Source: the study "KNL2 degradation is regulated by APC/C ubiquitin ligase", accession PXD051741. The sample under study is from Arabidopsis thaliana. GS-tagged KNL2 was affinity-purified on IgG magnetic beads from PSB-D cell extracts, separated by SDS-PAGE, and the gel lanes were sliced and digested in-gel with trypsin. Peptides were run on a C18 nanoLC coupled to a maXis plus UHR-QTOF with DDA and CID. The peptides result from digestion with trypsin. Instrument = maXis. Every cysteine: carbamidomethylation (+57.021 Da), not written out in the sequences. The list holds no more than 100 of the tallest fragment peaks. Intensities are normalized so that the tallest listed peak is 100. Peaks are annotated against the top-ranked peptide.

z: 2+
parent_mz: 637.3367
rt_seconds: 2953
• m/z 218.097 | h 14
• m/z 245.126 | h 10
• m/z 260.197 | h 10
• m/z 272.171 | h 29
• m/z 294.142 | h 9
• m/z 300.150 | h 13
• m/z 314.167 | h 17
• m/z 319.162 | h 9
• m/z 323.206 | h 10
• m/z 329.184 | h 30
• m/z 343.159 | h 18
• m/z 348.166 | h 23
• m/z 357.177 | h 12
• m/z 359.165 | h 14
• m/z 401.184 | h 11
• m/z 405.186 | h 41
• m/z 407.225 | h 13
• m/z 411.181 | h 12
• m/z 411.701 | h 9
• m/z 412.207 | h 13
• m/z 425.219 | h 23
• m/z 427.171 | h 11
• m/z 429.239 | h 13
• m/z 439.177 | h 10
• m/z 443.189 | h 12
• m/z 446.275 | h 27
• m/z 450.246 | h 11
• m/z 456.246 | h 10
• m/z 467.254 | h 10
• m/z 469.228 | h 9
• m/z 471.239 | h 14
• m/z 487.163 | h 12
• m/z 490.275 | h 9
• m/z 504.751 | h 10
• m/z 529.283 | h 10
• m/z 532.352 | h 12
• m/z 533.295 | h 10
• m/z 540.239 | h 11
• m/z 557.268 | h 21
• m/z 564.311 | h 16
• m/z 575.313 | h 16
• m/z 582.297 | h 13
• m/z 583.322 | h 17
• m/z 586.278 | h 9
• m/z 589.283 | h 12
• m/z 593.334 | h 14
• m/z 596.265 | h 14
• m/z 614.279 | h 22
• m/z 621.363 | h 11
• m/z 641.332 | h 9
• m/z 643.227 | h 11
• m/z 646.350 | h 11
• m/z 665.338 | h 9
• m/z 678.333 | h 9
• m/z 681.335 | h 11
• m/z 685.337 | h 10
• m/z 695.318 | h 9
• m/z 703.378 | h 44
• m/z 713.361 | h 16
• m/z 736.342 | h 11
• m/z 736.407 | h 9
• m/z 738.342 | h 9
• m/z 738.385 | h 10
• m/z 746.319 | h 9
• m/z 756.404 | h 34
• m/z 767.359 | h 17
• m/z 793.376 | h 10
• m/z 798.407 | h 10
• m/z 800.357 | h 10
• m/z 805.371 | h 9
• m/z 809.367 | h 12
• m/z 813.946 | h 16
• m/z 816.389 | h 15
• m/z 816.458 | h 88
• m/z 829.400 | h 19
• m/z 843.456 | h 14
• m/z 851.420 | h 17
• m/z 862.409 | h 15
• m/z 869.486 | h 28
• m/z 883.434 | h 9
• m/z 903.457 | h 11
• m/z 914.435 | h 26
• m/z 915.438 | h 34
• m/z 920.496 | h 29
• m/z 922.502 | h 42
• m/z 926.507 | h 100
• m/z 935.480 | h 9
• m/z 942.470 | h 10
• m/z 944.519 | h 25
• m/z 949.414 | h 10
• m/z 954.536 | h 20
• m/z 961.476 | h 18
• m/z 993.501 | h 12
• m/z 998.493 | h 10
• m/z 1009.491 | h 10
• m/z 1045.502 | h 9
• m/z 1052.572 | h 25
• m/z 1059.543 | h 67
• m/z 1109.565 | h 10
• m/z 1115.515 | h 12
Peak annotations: 593.334 y5+, 756.404 y6+ +Y, 869.486 y7+ +L, 926.507 y8+ +G, 348.166 b3+ +[Gln->pyro-Glu]-QVH, 405.186 b4+ +G, 681.335 b6+ +LY, 738.385 y6-H2O+
Peptide candidates:
* [Gln->pyro-Glu]-QVHGLYSAFIR, 0.90
Theoretical neutral mass: 1272.6615 Da
Mass error: -2.1 ppm
Share of listed intensity explained: 15%
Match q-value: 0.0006
Likely interfering peptide: VIDGAIGAEWLK, charge 2, m/z 636.35; its peaks: 260.197 y2+, 446.275 y3+, 456.246 b5+, 575.313 y4+, 646.350 y5+, 703.378 y6+, 816.458 y7+, 944.519 y9+, 1059.543 y10+